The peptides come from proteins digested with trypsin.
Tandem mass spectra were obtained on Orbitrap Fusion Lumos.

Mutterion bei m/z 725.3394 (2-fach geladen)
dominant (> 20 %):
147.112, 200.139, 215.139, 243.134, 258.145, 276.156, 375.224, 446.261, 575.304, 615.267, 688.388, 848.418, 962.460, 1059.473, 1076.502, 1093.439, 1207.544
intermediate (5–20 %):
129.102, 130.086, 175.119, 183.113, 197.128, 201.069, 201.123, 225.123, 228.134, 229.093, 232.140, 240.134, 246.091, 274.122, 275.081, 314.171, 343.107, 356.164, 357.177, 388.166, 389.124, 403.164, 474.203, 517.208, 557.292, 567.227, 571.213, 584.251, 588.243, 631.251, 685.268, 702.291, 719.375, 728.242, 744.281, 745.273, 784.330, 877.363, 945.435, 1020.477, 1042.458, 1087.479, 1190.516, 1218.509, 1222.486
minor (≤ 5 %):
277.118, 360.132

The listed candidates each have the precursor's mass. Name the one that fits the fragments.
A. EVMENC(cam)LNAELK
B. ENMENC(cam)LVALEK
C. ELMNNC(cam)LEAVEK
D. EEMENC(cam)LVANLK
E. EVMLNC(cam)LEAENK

C = ELMNNC(cam)LEAVEK.

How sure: 99%
Fragment ions: 215.14: a2, 1076.50: y9, 243.13: b2, 446.26: y4, 962.46: y8, 688.39: y6, 575.30: y5, 848.42: y7, 258.15: y2-H2O, 276.16: y2, 1207.54: y10, 375.22: y3, 147.11: y1, 1059.47: y9-NH3, 129.10: y1-H2O, 246.09: internal MN, 474.20: internal C(cam)LEA, 557.29: y5-H2O, 225.12: b2-H2O, 389.12: internal NNC(cam), 403.16: internal C(cam)LE, 275.08: internal NC(cam), 1190.52: y10-NH3, 356.16: b3-H2O, 130.09: y1-NH3, 584.25: b5-H2O, 945.44: y8-NH3, 517.21: internal NC(cam)LE, 744.28: b6-H2O, 229.09: internal NN, 314.17: internal LEA, 274.12: internal C(cam)L, 388.17: internal NC(cam)L, 360.13: internal MNN